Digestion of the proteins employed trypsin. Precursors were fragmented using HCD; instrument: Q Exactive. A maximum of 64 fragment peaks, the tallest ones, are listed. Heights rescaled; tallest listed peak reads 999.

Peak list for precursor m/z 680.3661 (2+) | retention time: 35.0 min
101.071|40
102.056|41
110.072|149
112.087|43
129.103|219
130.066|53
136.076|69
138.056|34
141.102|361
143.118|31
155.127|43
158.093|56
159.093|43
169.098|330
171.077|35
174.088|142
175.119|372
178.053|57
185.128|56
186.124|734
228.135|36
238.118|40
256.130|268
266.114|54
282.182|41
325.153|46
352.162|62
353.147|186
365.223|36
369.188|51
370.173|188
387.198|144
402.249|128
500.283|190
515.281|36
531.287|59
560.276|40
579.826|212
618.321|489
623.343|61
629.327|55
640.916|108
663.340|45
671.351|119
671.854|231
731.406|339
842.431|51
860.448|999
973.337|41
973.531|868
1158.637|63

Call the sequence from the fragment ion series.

The neutral mass is 1358.718 Da for the 2+ precursor at m/z 680.3661.

y-ion ladder, read starting at the C-terminus, from H2O plus a proton (19.018):
y1 175.119: +156.101 = R
y3 402.249: +227.130 = possibly A + R, or L/I + N, or Q + V
y4 531.287: +129.038 = E
y5 618.321: +87.034 = S
y6 731.406: +113.085 = L/I
y7 860.448: +129.042 = E
y8 973.531: +113.083 = L/I
y9 1158.637: +185.106 = K(+57.02)
The gap from the last y ion to the whole peptide (MH+) is 201.09, which corresponds to possibly N + S

Reading the b ions from the N-terminus, with a proton (1.007) as the start:
b? 387.198: +386.191 = a gap that this step does not resolve
b? 500.283: +113.085 = L/I
b? 629.327: +129.044 = E

Combined: (201.09 Da)K(cam)LELSE(227.130 Da)R. These steps give only the mass of each gap. Each L may be isoleucine.

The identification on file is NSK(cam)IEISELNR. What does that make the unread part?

201.09 = NS (calculated 201.075)
227.130 = LN (calculated 227.127)
The whole peptide comes to 1358.715 Da, against 1358.718 measured.

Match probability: 0.90
Interpreted peaks:
mz,ion
860.45,y7
973.53,y8
618.32,y5
175.12,y1
731.41,y6
671.85,p-NH3^2
579.83,y9^2
500.28,b4
370.17,b3-NH3
387.20,b3
174.09,a2
402.25,y3
671.35,p-H2O^2
1158.64,y9
623.34,y10^2
531.29,y4
158.09,y1-NH3
629.33,b5
369.19,b3-H2O
842.43,y7-H2O
112.09,imm(R-NH3)
102.06,imm(E)
515.28,internal SK(cam)IE
228.14,internal LN